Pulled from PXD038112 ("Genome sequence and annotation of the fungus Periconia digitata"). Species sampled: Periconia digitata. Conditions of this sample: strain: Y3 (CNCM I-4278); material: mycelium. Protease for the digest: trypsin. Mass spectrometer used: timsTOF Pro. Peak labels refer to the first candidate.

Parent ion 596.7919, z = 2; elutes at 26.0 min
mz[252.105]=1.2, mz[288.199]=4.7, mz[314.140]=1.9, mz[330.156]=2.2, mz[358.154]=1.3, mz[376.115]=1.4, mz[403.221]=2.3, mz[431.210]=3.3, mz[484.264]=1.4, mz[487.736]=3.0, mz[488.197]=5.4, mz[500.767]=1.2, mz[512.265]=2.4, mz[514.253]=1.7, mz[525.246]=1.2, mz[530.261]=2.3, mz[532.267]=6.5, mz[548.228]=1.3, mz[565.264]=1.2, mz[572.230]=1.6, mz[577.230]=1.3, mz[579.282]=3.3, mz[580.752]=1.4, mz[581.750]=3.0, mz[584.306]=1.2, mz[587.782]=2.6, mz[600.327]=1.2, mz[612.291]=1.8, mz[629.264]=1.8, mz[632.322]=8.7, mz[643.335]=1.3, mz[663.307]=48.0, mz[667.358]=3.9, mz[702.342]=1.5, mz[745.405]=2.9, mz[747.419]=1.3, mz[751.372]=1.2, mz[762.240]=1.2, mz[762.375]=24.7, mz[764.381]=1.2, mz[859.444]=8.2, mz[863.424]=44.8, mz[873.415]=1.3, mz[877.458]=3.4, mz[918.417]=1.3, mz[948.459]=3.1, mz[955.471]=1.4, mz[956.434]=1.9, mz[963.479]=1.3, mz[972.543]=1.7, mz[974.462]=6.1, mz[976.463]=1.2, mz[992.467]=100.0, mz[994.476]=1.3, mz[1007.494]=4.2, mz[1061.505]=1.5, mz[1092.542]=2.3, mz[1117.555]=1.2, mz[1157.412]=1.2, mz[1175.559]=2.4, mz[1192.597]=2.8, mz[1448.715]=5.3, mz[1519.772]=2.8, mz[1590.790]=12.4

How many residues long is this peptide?
10 residues long.

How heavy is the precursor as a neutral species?
With 1.00728 as the proton mass, (m/z − 1.00728) × 2 = 1191.569 Da.

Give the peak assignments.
{"y2": 288.199, "y3": 403.221, "y4": 532.267, "y5": 663.307, "y6": 762.375, "y7": 863.424, "y8": 992.467, "b4": 431.210, "y4-H2O": 514.253, "y8-H2O": 974.462, "y8-H2O++": 487.736, "b5-H2O": 512.265, "parent-H2O++": 587.782, "int. MED": 376.115}

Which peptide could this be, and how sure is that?
TVETVMEDIR
Probability: 99%

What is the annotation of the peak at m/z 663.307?
The ion y5 gives the peak at m/z 663.307; it corresponds to the last 5 residues (MEDIR), charge 1+.

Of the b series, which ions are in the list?
b4.

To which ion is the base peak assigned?
The ion y8 accounts for m/z 992.467: the last 8 residues (ETVMEDIR), charge 1+.